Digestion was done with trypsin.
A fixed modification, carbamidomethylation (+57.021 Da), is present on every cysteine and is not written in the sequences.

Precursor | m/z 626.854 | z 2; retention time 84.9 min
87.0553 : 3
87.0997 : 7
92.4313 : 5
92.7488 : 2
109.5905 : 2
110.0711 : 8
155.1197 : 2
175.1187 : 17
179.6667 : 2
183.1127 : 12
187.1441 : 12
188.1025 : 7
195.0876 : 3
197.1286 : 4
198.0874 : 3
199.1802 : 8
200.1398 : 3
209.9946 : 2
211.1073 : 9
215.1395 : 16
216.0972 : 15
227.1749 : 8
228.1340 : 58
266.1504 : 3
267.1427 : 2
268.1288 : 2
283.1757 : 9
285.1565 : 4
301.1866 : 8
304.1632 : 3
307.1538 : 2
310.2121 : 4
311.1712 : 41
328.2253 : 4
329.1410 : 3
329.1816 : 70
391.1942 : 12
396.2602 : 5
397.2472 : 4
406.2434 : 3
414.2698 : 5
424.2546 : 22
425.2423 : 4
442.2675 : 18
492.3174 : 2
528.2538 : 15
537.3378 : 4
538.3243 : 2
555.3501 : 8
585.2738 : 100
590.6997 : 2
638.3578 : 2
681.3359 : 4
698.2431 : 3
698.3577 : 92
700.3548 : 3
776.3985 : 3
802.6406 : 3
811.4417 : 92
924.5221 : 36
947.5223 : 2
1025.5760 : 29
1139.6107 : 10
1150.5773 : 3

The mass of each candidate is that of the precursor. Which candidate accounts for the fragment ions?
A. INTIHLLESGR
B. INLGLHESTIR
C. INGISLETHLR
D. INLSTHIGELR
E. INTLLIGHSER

Answer: E

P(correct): 99%
Assignments: {"y1": 175.1187, "y2": 304.1632, "y3": 391.1942, "y4": 528.2538, "y5": 585.2738, "y6": 698.3577, "y7": 811.4417, "y8": 924.5221, "y9": 1025.5760, "y10": 1139.6107, "b2": 228.1340, "b3": 329.1816, "b4": 442.2675, "b5": 555.3501, "y6-NH3": 681.3359, "b2-NH3": 211.1073, "b3-H2O": 311.1712, "b4-H2O": 424.2546, "b4-NH3": 425.2423, "b5-H2O": 537.3378, "b5-NH3": 538.3243, "a2": 200.1398, "a3": 301.1866, "a4": 414.2698, "internal-TL-CO": 187.1441, "internal-NT-CO": 188.1025, "internal-GH": 195.0876, "internal-TL-H2O": 197.1286, "internal-NT-H2O": 198.0874, "internal-LL-CO": 199.1802, "internal-TL": 215.1395, "internal-NT": 216.0972, "internal-LL": 227.1749, "internal-TLL-H2O": 310.2121, "internal-TLL": 328.2253, "imm N": 87.0553, "imm H": 110.0711}